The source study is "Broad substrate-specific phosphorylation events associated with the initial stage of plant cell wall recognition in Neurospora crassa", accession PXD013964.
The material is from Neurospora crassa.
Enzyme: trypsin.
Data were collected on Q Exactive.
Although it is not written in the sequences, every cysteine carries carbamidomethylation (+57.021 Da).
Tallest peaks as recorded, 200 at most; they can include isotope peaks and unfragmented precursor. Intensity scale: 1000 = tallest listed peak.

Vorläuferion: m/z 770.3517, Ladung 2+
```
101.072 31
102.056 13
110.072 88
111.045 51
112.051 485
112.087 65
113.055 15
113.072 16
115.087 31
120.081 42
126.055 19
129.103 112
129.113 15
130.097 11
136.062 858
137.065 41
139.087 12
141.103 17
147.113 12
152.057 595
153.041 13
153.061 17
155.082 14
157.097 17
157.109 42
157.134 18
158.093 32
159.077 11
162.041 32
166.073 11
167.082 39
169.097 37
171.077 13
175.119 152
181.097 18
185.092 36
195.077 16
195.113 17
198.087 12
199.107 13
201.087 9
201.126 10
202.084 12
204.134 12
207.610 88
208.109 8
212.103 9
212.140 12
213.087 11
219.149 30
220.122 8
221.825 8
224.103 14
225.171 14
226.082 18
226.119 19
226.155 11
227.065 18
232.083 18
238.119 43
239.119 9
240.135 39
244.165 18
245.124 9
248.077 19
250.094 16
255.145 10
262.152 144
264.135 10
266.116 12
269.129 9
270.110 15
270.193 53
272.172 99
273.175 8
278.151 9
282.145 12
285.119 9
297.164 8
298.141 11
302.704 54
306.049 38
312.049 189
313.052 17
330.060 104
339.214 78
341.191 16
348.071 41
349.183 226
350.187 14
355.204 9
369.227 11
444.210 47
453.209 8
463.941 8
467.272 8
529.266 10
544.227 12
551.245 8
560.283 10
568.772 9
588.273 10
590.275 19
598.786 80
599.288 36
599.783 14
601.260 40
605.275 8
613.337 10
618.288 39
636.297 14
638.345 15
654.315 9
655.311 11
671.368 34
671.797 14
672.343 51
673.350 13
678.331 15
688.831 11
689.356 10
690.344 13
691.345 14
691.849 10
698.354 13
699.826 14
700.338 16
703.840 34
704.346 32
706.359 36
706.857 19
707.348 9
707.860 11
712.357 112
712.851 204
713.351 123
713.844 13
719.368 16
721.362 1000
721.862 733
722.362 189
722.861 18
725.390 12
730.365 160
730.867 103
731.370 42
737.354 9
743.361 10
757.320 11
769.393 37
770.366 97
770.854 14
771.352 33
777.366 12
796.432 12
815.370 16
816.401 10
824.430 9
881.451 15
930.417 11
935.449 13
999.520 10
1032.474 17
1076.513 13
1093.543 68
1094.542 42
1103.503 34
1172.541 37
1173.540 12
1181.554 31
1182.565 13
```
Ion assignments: {"175.119": "y1 +R", "262.152": "y2 +S", "349.183": "y3 +S", "618.288": "y6 +GPD", "1032.474": "y11", "1103.503": "y12 +A", "270.193": "b2 +RL", "157.109": "y1-H2O", "158.093": "y1-NH3", "245.124": "y2-NH3", "601.260": "y6-NH3", "1172.541": "y13-H3PO4", "339.214": "b3-H3PO4", "467.272": "b5-H3PO4", "638.345": "b7-H3PO4", "824.430": "b9-H3PO4", "881.451": "b10-H3PO4", "1093.543": "b12-H3PO4", "129.113": "a1", "721.362": "precursor-H3PO4^2", "270.110": "int GPD", "112.087": "immonium R-NH3", "350.187": "y3 M+1", "721.862": "precursor-H3PO4^2 M+1", "722.362": "precursor-H3PO4^2 M+2", "722.861": "precursor-H3PO4^2 M+3", "1094.542": "b12-H3PO4 M+1", "1173.540": "y13-H3PO4 M+1"}
Peptide call: RLS[+79.9663]AGGNSVGPDSSR
Estimated confidence: almost certain
Other candidates: none
Modifications: phosphorylation on S3; Error: +3.2 ppm; Source protein: Involucrin repeat protein (NCU02793, V5IRA6); Precursor neutral mass: 1538.689 Da